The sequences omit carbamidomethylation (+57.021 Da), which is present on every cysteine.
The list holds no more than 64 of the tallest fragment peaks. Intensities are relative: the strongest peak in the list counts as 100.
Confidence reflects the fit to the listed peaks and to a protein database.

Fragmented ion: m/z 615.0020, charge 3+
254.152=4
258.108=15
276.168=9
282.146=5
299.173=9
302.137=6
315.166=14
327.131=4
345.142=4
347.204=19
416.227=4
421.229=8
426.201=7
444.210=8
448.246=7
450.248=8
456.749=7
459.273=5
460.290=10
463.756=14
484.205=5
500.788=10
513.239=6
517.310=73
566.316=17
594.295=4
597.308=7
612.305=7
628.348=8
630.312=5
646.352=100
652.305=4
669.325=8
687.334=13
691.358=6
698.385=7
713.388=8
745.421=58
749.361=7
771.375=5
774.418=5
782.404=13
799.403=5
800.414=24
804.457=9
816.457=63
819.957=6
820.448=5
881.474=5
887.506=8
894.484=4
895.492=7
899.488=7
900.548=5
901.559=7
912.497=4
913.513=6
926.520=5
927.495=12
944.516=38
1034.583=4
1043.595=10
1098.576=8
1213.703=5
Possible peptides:
1) SVQESVGLVQAVEGLATR	secure
Elemental formula: C78H135N23O28
Precursor mass error: -0.3 ppm
Matched intensity: 75%
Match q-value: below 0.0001
Taxon: Myxococcus xanthus
Order taken from the database: S1-Q3, S5-V6, T17-R18
Peak labels: internal QE (258.108), y2+ (276.168), internal VQA (299.173), b3+ (315.166), internal QES-H2O (327.131), internal QES (345.142), y3+ (347.204), b4-H2O+ (426.201), b4+ (444.210), y4+ (460.290), y9-H2O++ (463.756), b5-H2O+ (513.239), y5+ (517.310), b6-H2O+ (612.305), y6-H2O+ (628.348), b6+ (630.312), y6+ (646.352), b7-H2O+ (669.325), b7+ (687.334), y7+ (745.421), b8-H2O+ (782.404), b8+ (800.414), y8+ (816.457), y16-H2O++ (819.957), y16-NH3++ (820.448), b9-H2O+ (881.474), b9+ (899.488), y9-H2O+ (926.520), y9-NH3+ (927.495), y9+ (944.516), y10+ (1043.595), b11+ (1098.576), y12+ (1213.703)

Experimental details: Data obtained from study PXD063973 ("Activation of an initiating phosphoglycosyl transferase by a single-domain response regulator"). Sample origin: Myxococcus xanthus DK 1622. The sample: strain: DK1622 background; material: cells. Cleaved with trypsin. Instrument: Orbitrap Exploris 480, HCD.